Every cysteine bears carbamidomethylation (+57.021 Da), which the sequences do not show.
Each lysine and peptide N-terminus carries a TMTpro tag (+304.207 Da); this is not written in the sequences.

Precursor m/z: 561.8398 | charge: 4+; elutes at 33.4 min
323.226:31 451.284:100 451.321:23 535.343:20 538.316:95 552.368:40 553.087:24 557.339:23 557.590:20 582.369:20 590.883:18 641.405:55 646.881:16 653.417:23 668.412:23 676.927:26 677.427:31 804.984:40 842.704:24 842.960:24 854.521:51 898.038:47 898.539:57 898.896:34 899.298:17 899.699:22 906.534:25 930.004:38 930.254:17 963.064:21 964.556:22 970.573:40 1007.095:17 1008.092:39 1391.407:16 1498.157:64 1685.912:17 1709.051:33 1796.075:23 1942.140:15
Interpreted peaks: 451.321 (y1 +K) | 552.368 (y2 +T) | 653.417 (y3 +T) | 964.556 (z6) | 854.521 (z10 2+) | 898.038 (z11 2+ +S) | 582.369 (b5 2+) | 668.412 (b7 2+ +TA) | 451.284 (c1 +E) | 538.316 (c2 +S) | 590.883 (c5 2+ +KPL) | 641.405 (c6 2+ +T) | 676.927 (c7 2+ +A) | 804.984 (c9 2+ +QQ) | 535.343 (y2-NH3) | 1709.051 (z10+H) | 1796.075 (z11+H) | 557.339 (p-H2O 4+) | 557.590 (p-NH3 4+) | 677.427 (c7 2+ iso1) | 898.539 (z11 2+ iso1)
First choice: ESKPLTAQQTTK
Probability: 0.99
Modifications: only the fixed ones; Molecular formula: C80[13C]21H173N19[15N]6O30; Precursor mass error: -0.3 ppm; Intensity explained: 61%; Cleavages seen: 8 of 11; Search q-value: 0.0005; Protein match: Fibronectin (FN1, P02751); Residues: 985-996; Observed mass: 2243.330 Da; Residues whose order the peaks leave open: K3-L5

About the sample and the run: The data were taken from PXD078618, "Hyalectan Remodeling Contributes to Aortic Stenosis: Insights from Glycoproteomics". Origin (species): Homo sapiens. For digestion, trypsin was used. The fragmentation method was EThcD, and the measurements were made on Orbitrap Ascend.